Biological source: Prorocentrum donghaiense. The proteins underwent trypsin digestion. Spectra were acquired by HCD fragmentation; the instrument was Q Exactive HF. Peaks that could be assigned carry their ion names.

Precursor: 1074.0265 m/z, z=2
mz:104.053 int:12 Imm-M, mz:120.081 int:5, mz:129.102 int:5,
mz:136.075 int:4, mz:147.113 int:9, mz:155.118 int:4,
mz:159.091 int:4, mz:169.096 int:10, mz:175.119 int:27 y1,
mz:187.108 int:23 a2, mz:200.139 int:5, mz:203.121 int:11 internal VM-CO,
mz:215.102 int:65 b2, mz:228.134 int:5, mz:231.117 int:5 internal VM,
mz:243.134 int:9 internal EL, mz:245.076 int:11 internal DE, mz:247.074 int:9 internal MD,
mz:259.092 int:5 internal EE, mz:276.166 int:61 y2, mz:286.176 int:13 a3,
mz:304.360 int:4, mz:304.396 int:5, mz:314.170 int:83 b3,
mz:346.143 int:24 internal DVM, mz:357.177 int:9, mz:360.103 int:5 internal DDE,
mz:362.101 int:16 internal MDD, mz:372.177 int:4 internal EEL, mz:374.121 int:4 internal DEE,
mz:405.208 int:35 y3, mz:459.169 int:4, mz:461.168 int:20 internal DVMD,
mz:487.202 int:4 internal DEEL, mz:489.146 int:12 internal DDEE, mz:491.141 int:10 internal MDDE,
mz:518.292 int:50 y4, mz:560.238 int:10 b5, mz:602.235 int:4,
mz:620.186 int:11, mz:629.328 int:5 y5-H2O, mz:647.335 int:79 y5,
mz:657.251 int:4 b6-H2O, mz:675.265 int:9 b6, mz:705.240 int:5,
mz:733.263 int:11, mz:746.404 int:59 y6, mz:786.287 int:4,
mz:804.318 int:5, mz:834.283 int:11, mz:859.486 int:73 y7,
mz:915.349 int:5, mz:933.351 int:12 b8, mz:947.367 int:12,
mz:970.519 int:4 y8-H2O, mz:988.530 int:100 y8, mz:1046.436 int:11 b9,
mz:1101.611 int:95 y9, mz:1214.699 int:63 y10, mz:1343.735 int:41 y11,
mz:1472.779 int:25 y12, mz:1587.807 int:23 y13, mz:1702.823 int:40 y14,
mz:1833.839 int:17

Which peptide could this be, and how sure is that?
* VDVMDDEELLELVELETR (confident, 99%)

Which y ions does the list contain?
y1, y2, y3, y4, y5, y6, y7, y8, y9, y10, y11, y12, y13 and y14.

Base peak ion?
m/z 988.530 is assigned as y8, that is, the last 8 residues (ELVELETR), charge 1+.